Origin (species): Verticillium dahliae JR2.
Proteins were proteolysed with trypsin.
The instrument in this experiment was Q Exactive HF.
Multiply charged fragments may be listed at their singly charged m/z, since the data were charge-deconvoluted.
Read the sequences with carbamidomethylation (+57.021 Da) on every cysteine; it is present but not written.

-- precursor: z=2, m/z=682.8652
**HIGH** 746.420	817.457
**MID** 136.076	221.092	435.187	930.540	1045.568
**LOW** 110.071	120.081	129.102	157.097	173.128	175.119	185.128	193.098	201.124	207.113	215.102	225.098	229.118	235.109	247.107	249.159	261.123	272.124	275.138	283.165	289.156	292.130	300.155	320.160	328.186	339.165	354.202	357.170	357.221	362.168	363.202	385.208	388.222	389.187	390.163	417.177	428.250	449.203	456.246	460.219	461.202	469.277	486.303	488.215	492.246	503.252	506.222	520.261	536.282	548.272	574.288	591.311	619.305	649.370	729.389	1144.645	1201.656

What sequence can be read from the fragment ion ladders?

Precursor (2+) at m/z 682.8652: neutral mass 1363.716 Da.

y series | from C-terminus | start H2O + H+ (19.018):
y1 175.119: +156.101 = R
y? 486.303: +311.184 = a gap (residues unknown)
y? 649.370: +163.067 = Y
y? 746.420: +97.050 = P
y? 817.457: +71.037 = A
y? 930.540: +113.083 = L/I
y? 1045.568: +115.028 = D
y? 1144.645: +99.077 = V
y? 1201.656: +57.011 = G
The gap from the last y ion to the whole peptide (MH+) is 163.07, which corresponds to Y

b series, reading in from the N-terminus, initial value a proton (1.007):
b2 221.092: +220.085 = possibly G + Y (order not shown)
b3 320.160: +99.068 = V
b4 435.187: +115.027 = D
b5 548.272: +113.085 = L/I
b6 619.305: +71.033 = A

Combined: YGVDLAPY{311.184}R. These steps give only the mass of each gap. Mass does not tell L from I, so L stands for either.

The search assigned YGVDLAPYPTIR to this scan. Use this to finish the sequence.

PTI accounts for the 311.184 gap (calc. 311.185).
Peptide mass: 1363.714 Da (calculated).

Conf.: 99%
Peak identities: y6 746.420, y7 817.457, y9 1045.568, b2 221.092, Y immonium 136.076, y8 930.540, b4 435.187, y4 486.303, y1 175.119, int(GVD) 272.124, y4-NH3 469.277, int(DLA) 300.155, b3 320.160, int(DL) 229.118, y11 1201.656, int(DL-CO) 201.124, y5 649.370, y6-NH3 729.389, int(GV-CO) 129.102, a2 193.098, int(VDL) 328.186, int(GVDL) 385.208, a6 591.311, int(VD) 215.102, b5 548.272, int(PY) 261.123, b4-H2O 417.177, int(GV) 157.097, int(LA) 185.128, b6 619.305, int(YPT) 362.168, y10 1144.645